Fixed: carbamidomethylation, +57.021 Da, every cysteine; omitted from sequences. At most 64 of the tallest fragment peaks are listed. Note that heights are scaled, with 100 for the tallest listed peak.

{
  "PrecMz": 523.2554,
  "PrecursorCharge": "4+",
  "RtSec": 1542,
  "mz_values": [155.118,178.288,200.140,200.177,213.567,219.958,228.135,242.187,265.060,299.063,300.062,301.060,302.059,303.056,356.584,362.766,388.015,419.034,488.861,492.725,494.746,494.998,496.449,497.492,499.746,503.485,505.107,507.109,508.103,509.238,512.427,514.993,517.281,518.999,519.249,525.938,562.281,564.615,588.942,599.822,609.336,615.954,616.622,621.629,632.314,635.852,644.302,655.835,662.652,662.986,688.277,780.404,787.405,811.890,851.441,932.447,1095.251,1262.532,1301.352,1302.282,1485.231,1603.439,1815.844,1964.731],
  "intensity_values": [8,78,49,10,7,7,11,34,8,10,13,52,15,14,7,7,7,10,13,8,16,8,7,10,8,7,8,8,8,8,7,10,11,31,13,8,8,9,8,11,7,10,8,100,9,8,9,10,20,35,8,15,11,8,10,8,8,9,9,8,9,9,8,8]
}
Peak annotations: no assignments
First choice: none found
Measured neutral mass: 2088.992 Da

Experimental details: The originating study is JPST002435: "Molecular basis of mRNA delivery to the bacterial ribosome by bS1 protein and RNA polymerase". The sample derives from Escherichia coli. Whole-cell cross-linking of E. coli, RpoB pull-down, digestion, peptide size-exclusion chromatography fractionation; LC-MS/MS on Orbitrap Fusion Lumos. Cleaved with trypsin. Run on Orbitrap Fusion Lumos, fragmented with HCD.